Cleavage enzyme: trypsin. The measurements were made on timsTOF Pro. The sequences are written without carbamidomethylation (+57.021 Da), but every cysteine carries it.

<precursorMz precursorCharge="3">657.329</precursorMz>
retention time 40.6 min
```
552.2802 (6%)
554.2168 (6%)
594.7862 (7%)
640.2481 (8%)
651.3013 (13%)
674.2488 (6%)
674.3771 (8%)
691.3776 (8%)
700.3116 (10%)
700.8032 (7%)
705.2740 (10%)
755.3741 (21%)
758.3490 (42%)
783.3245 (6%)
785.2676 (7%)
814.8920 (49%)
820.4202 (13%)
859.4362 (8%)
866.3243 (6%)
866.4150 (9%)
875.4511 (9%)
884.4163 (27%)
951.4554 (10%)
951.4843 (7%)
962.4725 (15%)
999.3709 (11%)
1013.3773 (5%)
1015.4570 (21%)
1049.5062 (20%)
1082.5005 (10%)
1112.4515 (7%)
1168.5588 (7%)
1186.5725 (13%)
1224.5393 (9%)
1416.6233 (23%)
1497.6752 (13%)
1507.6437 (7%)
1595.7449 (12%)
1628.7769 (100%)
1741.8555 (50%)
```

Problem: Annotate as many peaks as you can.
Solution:
y_7	875.4511
y_8	962.4725
y_9	1049.5062
y_10	1186.5725
y_11++	651.3013
y_12	1416.6233
y_13++	758.3490
y_14	1628.7769
y_14++	814.8920
y_15	1741.8555
y_10-H2O	1168.5588
y_13-H2O	1497.6752

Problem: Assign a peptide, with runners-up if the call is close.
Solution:
1. DIILVDDHSSNEDLKEK	0.99

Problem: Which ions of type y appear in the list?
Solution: y7, y8, y9, y10, y11, y12, y13, y14 and y15.

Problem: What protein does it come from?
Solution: Polypeptide N-acetylgalactosaminyltransferase (LOC110500064, A0A8C7RVN1, Oncorhynchus mykiss), residues 193 to 209 (not unique: other genes encoding it, 8).

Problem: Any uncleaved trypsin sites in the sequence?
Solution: The missed-cleavage count is 1, with no cut after K15.